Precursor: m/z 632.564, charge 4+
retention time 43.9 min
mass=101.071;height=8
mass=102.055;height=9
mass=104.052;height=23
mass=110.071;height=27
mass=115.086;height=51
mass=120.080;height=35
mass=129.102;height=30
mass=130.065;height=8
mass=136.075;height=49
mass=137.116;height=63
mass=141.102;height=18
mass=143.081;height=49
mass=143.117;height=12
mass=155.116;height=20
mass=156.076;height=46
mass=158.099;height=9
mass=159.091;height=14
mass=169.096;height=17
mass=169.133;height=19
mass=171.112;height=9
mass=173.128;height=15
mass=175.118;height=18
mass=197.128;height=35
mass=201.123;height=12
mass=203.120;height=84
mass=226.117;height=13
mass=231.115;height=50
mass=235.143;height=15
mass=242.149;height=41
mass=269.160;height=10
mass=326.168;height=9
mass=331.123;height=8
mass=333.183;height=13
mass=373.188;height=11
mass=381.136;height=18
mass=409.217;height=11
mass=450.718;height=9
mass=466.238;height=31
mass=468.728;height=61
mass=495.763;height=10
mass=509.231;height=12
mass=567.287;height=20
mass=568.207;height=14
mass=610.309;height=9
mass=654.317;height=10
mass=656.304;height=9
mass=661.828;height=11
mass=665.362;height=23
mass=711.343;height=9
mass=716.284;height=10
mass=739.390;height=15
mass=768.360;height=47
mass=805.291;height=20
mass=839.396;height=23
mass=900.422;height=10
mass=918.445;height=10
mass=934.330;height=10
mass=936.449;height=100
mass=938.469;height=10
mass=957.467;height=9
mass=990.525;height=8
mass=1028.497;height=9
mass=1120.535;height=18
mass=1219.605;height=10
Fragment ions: y1+ 175.118, y3+ 409.217, y4+ 466.238, y5+ 567.287, y6+ 654.317, y7+ 711.343, y8+ 768.360, y9+ 839.396, y10+ 936.449, y10++ 468.728, y14++ 739.390, y19++ 1028.497, b2+ 143.081, b3+ 242.149, b4+ 373.188, y10-H2O+ 918.445, y23-H2O++ 1219.605, a2+ 115.086, internal PA-CO 141.102, internal AV-CO 143.117, internal PA 169.096, internal VP-CO 169.133, internal AV 171.112, internal VP 197.128, internal VM-CO 203.120, internal PAG 226.117, internal VM 231.115, M immonium 104.052, F immonium 120.080, Y immonium 136.075, W immonium 159.091
Possible identities:
* AAVMVYDDANKKWVPAGGSTGFSR (confident)
Formula: C112H171N31O34S
Calculated mass: 2526.2325 Da
Matched intensity: 64%
Organism: Homo sapiens
Observed mass: 2526.227 Da
Residues the ladder does not order: Y6-N10, K11-V14, F22-S23

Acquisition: The sample analysed here came from Homo sapiens. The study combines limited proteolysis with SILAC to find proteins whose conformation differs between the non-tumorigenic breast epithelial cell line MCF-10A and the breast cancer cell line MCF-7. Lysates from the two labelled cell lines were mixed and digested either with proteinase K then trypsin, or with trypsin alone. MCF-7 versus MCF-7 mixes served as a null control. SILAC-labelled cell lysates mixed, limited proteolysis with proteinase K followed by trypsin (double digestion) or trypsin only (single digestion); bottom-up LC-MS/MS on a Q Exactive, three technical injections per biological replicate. Enzyme: trypsin. Tandem mass spectra were obtained by HCD.